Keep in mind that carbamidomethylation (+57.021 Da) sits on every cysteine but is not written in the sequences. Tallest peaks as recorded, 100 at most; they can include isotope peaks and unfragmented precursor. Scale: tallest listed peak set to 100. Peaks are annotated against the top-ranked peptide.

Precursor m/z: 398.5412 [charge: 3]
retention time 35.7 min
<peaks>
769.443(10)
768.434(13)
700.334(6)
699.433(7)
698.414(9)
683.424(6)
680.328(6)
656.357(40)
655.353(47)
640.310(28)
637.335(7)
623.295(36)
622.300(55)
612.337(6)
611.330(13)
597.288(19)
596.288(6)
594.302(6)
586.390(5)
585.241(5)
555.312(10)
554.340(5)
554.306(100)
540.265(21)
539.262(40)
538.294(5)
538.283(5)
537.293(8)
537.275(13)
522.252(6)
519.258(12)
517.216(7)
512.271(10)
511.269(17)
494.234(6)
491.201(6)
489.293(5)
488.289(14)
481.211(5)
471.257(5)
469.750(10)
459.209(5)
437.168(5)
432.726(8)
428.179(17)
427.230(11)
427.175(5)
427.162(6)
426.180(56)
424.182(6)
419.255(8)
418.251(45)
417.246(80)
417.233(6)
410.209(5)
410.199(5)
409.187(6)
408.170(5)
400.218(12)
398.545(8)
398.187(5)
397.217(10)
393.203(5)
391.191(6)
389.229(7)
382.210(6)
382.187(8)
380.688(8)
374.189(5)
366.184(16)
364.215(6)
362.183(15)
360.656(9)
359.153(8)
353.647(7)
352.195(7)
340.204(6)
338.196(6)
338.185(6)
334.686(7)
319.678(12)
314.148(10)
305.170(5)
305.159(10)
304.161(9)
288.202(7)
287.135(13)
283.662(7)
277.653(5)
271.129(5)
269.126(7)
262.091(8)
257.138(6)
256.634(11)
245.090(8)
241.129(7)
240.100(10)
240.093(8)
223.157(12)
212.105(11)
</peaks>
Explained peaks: 304.16 = y2 | 417.25 = y3 | 554.31 = y4 | 277.65 = y4²⁺ | 655.35 = y5 | 768.43 = y6 | 240.10 = b2 | 426.18 = b3 | 539.26 = b4 | 640.31 = b5 | 287.14 = y2-NH3 | 400.22 = y3-NH3 | 537.28 = y4-NH3 | 637.34 = y5-H2O | 408.17 = b3-H2O | 622.30 = b5-H2O | 623.30 = b5-NH3 | 212.11 = a2 | 511.27 = a4 | 418.25 = y3 isotope | 419.26 = y3 2nd isotope | 512.27 = a4 isotope | 538.28 = y4-NH3 isotope | 540.27 = b4 isotope | 555.31 = y4 isotope | 656.36 = y5 isotope | 769.44 = y6 isotope
Proposed sequence: QE[Dehydrated]WLTHLER [probable]
Molecular formula: C54H80N16O15
Mass error: +2.4 ppm
Share of listed intensity explained: 56%
Bond coverage: 6 of 8
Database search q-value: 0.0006
Order taken from the database: Q1-E2, E8-R9

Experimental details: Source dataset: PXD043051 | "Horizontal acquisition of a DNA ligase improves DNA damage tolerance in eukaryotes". organism=Adineta vaga. Sample details: material: whole animal soluble protein extract. The protease used was trypsin. The instrument in this experiment was timsTOF Pro.